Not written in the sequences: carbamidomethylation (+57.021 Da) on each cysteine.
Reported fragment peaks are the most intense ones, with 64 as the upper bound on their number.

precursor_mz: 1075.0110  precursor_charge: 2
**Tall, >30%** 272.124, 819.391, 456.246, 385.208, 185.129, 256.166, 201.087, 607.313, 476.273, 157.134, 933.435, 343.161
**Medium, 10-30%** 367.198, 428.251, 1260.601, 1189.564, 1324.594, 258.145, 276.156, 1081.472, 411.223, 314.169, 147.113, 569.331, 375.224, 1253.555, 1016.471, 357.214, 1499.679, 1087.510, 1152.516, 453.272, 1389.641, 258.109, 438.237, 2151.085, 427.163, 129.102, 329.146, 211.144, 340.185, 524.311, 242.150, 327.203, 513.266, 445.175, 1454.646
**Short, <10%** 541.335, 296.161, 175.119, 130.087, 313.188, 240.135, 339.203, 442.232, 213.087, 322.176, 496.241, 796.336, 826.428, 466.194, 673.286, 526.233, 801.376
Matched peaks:
y1-H2O+: 129.102
y1-NH3+: 130.087
y1+: 147.113
a2+: 157.134
b2+: 185.129
internal AE: 201.087
internal PD: 213.087
internal IQ: 242.150
b3+: 256.166
internal QE: 258.109
y2-H2O+: 258.145
internal AEA: 272.124
y2+: 276.156
internal LAE-H2O: 296.161
internal AIQ: 313.188
internal LAE: 314.169
internal QEA: 329.146
y3-H2O+: 357.214
b4-H2O+: 367.198
y3+: 375.224
b4+: 385.208
a5+: 428.251
b5-H2O+: 438.237
internal EAIQ: 442.232
internal PDMT: 445.175
b5+: 456.246
y4+: 476.273
a6+: 541.335
b6+: 569.331
y5+: 607.313
internal PDMTVE: 673.286
y7-H2O+: 801.376
y7+: 819.391
b8+: 826.428
y8+: 933.435
y9-CH4SO+: 1016.471
y10-CH4SO+: 1087.510
Proposed peptide: ALAEAIQEATAM[Oxidation]NPDMTVEK - 99%
Modifications: oxidation on M12
Molecular formula: C89H149N23O34S2
Error: -0.2 ppm
Bond coverage: 13 of 19
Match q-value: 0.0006
Precursor neutral mass: 2148.007 Da

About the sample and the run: The study's record names Spodoptera frugiperda and Trichoplusia ni. Experimental condition: strain: Sf21; material: cells; extract: tryptic peptides, high pH reversed-phase prefractionated; method: MaxQuant Andromeda peak list, HCD FTMS. Cleaved with trypsin. Fragments with a clear isotope pattern were recalculated as singly charged ions.